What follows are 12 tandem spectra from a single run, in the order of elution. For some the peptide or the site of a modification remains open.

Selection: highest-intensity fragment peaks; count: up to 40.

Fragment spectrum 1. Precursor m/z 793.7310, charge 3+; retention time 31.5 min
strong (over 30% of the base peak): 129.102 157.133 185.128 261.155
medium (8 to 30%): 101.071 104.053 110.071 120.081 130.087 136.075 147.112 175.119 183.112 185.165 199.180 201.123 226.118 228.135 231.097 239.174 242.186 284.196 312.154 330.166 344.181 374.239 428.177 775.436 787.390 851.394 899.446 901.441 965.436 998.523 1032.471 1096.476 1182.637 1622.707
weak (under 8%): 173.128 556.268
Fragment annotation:
147.112 y1 +K
261.155 y2 +N
374.239 y3 +I
851.394 y7
965.436 y8 +N
1096.476 y9 +M
1622.707 y14
185.128 b2 +AL
284.196 b3 +V
1182.637 b11
129.102 y1-H2O
130.087 y1-NH3
901.441 y8-CH4SO
1032.471 y9-CH4SO
157.133 a2
787.390 p-NH3+++
173.128 int VT-CO
183.112 int VT-H2O
201.123 int VT
228.135 int IN
231.097 int TE
242.186 int LK
312.154 int VTE-H2O
330.166 int VTE
344.181 int TEL
428.177 int PSQD
101.071 imm(Q)
104.053 imm(M)
Putative IDs: {"ALVTELKPSQDVMNSM[+15.9949]NEINK as its M+2 isotope": "near certain"}
Bond coverage: 10 of 20
Neutral mass: 2378.171 Da (M+2 peak)
Order not shown by the fragments: A1-L2, T4-K7, P8-D11, S15-E18

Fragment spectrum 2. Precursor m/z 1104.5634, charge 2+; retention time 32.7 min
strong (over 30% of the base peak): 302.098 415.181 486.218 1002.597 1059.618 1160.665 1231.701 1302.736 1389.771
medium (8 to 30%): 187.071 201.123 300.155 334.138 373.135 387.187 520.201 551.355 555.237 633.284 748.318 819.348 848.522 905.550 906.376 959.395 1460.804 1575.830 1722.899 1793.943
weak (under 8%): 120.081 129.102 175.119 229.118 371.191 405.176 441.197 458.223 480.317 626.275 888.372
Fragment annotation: no assignments
Putative IDs: unassigned
Neutral mass: 2207.112 Da

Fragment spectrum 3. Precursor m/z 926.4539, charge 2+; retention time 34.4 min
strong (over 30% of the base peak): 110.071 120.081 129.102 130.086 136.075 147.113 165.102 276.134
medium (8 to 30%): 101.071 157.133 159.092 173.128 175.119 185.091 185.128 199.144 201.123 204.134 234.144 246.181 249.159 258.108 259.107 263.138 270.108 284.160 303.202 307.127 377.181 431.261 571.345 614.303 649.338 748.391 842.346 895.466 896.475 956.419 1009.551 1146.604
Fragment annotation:
147.113 y1 +K
246.181 y2 +V
303.202 y3 +G
431.261 y4 +Q
649.338 y6 +SM
895.466 y8 +FV
276.134 b2 +FQ
842.346 b7
129.102 y1-H2O
130.086 y1-NH3
259.107 b2-NH3
101.071 imm(Q)
110.071 imm(H)
120.081 imm(F)
896.475 y8 M+1
Putative IDs: {"FQQDDAHIFVSMQGVK as its M+2 isotope": "near certain"}
Bond coverage: 8 of 15
Neutral mass: 1850.893 Da (M+2 peak)
Order not shown by the fragments: F1-Q2, Q3-H7, F9-V10, S11-M12

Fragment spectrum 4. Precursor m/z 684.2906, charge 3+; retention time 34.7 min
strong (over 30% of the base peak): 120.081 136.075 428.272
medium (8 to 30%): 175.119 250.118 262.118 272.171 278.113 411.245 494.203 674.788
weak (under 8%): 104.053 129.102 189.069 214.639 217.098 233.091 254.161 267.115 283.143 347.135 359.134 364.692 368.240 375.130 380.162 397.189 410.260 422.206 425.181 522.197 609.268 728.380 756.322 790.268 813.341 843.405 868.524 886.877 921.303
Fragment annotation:
175.119 y1 +R
428.272 y3 +PR
214.639 y3++
728.380 y6 +AND
364.692 y6++
843.405 y7 +D
422.206 y7++
609.268 y11++
674.788 y12++ +M
756.322 y13++ +Y
813.341 y14++ +N
886.877 y15++ +F
278.113 b3 +GGY
425.181 b4 +F
410.260 y3-H2O
411.245 y3-NH3
522.197 b5-NH3
250.118 a3
397.189 a4
189.069 int MG
254.161 int PR
262.118 int FN
375.130 int GMAD
104.053 imm(M)
120.081 imm(F)
136.075 imm(Y)
Putative IDs: {"GGYFNYMGMADDANDPRR as its M+1 isotope": "near certain"}
Bond coverage: 9 of 17
Neutral mass: 2049.850 Da (M+1 peak)
Order not shown by the fragments: G1-Y3, G8-D11, A13-D15, P16-R17

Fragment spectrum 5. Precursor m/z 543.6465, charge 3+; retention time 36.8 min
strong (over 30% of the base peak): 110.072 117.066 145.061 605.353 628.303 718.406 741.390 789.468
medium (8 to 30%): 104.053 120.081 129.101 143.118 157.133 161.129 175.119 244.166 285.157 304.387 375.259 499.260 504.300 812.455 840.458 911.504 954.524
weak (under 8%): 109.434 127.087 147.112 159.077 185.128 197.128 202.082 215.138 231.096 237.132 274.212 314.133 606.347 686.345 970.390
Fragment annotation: no assignments
Putative IDs: no peptide assigned
Neutral mass: 1627.918 Da

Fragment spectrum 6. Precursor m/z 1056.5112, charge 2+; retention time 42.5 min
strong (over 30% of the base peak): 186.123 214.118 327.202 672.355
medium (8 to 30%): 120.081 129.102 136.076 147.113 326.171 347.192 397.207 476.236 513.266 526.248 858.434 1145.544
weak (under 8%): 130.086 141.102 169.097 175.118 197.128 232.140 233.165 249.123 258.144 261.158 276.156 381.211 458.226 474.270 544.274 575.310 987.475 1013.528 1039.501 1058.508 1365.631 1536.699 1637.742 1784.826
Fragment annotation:
147.113 y1 +K
276.156 y2 +E
347.192 y3 +A
476.236 y4 +E
672.355 y6 +PV
858.434 y7 +W
987.475 y8 +E
1058.508 y9 +A
1145.544 y10 +S
1365.631 y12 +GY
1637.742 y15 +TGN
214.118 b2 +NV
327.202 b3 +I
474.270 b4 +F
1536.699 b14
129.102 y1-H2O
130.086 y1-NH3
258.144 y2-H2O
458.226 y4-H2O
186.123 a2
197.128 int PV
233.165 int IF-CO
249.123 int FT
261.158 int IF
326.171 int PVE
397.207 int PVEA
526.248 int PVEAE
120.081 imm(F)
136.076 imm(Y)
Putative IDs: {"NVIFTGNGYSAEWPVEAEK as its M+1 isotope": "near certain"}
Bond coverage: 14 of 18
Neutral mass: 2111.008 Da (M+1 peak)
Order not shown by the fragments: N1-V2, T5-N7, G8-Y9

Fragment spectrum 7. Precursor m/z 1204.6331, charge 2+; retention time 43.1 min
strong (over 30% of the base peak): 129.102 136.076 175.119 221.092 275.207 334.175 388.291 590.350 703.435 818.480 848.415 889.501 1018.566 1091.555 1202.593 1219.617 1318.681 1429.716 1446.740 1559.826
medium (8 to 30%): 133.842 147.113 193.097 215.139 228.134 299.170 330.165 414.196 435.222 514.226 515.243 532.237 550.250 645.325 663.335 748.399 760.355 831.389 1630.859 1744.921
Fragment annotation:
147.113 y1 +K
275.207 y2 +K
388.291 y3 +I
590.350 y5 +SD
703.435 y6 +I
889.501 y8 +AD
1091.555 y10 +SD
1219.617 y11 +Q
1318.681 y12 +V
1446.740 y13 +Q
1559.826 y14 +L
1630.859 y15 +A
1744.921 y16 +N
221.092 b2 +GY
334.175 b3 +L
435.222 b4 +T
550.250 b5 +D
663.335 b6 +L
848.415 b8 +NA
129.102 y1-H2O
1202.593 y11-NH3
1429.716 y13-NH3
532.237 b5-H2O
645.325 b6-H2O
760.355 b7-NH3
831.389 b8-NH3
193.097 a2
215.139 int LT
228.134 int LN
299.170 int LNA
330.165 int LTD
414.196 int DLNA
136.076 imm(Y)
Putative IDs: {"GYLTDLNALQVQSDADISDIKK as its M+1 isotope": "very likely"}
Bond coverage: 17 of 21
Neutral mass: 2407.252 Da (M+1 peak)
Order not shown by the fragments: G1-Y2, S13-D14, A15-D16, S18-D19

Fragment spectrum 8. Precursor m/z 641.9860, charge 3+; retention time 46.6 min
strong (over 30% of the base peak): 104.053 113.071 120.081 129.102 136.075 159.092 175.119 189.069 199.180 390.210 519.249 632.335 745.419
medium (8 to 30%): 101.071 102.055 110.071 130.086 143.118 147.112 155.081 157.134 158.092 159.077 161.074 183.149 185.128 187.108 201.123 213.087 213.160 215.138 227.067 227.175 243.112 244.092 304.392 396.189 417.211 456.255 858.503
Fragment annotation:
175.119 y1 +R
390.210 y3 +NT
519.249 y4 +E
632.335 y5 +L
745.419 y6 +I
858.503 y7 +L
189.069 b2 +GM
158.092 y1-NH3
161.074 a2
102.055 imm(E)
104.053 imm(M)
Putative IDs: {"GMVSAMSEGDVLILENTR as its M+2 isotope": "likely", "AMVSGMSEGDVLILENTR as its M+2 isotope": "long shot"}
The evidence is split between these peptides.
Neutral mass: 1922.936 Da (M+2 peak)

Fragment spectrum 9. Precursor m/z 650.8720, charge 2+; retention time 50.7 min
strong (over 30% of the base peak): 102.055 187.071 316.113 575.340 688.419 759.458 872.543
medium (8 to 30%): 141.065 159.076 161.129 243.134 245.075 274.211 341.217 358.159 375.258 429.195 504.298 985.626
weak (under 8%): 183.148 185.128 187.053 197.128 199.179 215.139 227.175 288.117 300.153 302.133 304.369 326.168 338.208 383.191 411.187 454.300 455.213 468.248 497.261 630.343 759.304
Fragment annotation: no assignments
Putative IDs: no confident match
Neutral mass: 1299.729 Da

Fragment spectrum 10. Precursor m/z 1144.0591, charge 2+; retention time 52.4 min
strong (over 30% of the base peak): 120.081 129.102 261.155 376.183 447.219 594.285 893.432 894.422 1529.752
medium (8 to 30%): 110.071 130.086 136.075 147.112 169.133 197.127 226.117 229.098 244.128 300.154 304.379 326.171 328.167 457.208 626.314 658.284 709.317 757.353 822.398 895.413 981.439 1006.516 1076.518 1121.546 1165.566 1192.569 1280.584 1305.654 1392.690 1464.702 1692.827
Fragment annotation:
147.112 y1 +K
261.155 y2 +N
376.183 y3 +D
447.219 y4 +A
594.285 y5 +F
709.317 y6 +D
822.398 y7 +L
893.432 y8 +A
1006.516 y9 +L
1121.546 y10 +D
1192.569 y11 +A
1305.654 y12 +I
1392.690 y13 +S
1529.752 y14 +H
229.098 b2 +MP
328.167 b3 +V
457.208 b4 +E
658.284 b6 +SN
757.353 b7 +V
894.422 b8 +H
981.439 b9 +S
1165.566 b11 +IA
1280.584 b12 +D
1464.702 b14 +LA
1692.827 b16 +LD
129.102 y1-H2O
130.086 y1-NH3
244.128 y2-NH3
1076.518 b10-H2O
169.133 int PV-CO
197.127 int PV
300.154 int IAD
326.171 int PVE
626.314 int PVESNV
110.071 imm(H)
120.081 imm(F)
Putative IDs: {"MPVESNVHSIADLALDFADNK as its M+1 isotope": "near certain"}
Bond coverage: 18 of 20
Neutral mass: 2286.104 Da (M+1 peak)
Order not shown by the fragments: M1-P2, S5-N6

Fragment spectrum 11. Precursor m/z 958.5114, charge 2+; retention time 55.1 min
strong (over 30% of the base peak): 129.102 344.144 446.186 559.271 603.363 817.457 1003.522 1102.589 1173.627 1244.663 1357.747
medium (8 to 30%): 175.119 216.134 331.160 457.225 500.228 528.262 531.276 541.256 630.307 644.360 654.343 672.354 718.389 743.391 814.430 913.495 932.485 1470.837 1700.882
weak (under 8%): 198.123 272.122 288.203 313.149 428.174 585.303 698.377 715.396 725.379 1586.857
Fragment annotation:
175.119 y1 +R
288.203 y2 +I
603.363 y5 +AMI
718.389 y6 +D
817.457 y7 +V
932.485 y8 +D
1003.522 y9 +A
1102.589 y10 +V
1173.627 y11 +A
1244.663 y12 +A
1357.747 y13 +L
1470.837 y14 +L
1700.882 y16 +DD
216.134 b2 +SK
331.160 b3 +D
446.186 b4 +D
559.271 b5 +L
672.354 b6 +L
743.391 b7 +A
814.430 b8 +A
913.495 b9 +V
198.123 b2-H2O
313.149 b3-H2O
428.174 b4-H2O
541.256 b5-H2O
654.343 b6-H2O
725.379 b7-H2O
531.276 a5
644.360 a6
715.396 a7
344.144 int DDL
457.225 int DDLL
Putative IDs: {"SKDDLLAAVADVDAMIIR": "likely"}
Neutral mass: 1915.008 Da

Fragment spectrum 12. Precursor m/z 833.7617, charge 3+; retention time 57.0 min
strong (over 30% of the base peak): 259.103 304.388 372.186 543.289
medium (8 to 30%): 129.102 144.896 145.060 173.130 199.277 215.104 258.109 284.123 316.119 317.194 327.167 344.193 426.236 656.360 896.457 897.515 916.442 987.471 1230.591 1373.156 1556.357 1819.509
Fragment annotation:
317.194 y3 +AAR
916.442 y8
987.471 y9 +A
1230.591 y11 +DK
145.060 b2 +SG
259.103 b3 +N
372.186 b4 +I
344.193 a4
258.109 int DAA
Putative IDs: {"SGNIVDVLEDLLDKANEQLDAAR as its M+1 isotope": "very likely"}
Bond coverage: 7 of 22
Neutral mass: 2498.263 Da (M+1 peak)
Order not shown by the fragments: S1-G2, V5-L12, D13-K14, N16-D20, A21-R23

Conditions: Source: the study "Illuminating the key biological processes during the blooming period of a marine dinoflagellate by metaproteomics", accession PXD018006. The sample originates from Prorocentrum donghaiense. Trypsin digestion, Strata-X C18 desalting, high-pH reversed-phase fractionation into 10 fractions, each analysed twice by nano-LC-MS/MS on a Q Exactive HF, data-dependent top-30 acquisition, label-free. Conditions of this sample: material: cells (field phytoplankton); setting: coastal sea, dinoflagellate bloom area; extract: tryptic peptides, high-pH reversed-phase fraction. The peptides result from digestion with trypsin. The instrument in this experiment was Q Exactive HF; ions were fragmented by HCD.